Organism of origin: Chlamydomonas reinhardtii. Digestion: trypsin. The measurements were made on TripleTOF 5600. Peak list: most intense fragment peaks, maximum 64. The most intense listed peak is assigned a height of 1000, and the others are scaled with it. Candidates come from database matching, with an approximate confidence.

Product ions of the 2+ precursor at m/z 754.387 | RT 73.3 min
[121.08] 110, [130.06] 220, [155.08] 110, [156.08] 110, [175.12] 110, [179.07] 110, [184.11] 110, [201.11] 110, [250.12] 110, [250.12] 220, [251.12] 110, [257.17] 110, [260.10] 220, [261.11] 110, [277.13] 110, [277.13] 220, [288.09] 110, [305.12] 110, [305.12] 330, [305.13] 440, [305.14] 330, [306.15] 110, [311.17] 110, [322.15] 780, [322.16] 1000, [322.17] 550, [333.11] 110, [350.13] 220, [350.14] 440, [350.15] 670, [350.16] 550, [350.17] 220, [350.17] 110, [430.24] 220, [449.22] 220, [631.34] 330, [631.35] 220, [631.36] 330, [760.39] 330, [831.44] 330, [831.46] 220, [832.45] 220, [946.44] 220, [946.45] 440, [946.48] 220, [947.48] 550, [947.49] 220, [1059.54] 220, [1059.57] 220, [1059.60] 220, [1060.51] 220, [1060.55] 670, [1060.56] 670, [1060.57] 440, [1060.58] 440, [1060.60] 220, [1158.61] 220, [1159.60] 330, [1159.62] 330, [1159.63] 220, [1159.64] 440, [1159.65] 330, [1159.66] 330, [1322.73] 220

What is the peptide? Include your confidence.
WYVIDAEGQTLGR, confident

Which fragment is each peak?
322.16 is a2+; 350.15 is b2+; 946.45 is y9+; 760.39 is y7+; 831.44 is y8+; 449.22 is b3+; 631.35 is y6+; 1059.54 is y10+; 1158.61 is y11+; 175.12 is y1+

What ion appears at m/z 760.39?
m/z 760.39 corresponds to y7+, i.e. the last 7 residues (EGQTLGR), charge 1+.

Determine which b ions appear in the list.
b2 and b3.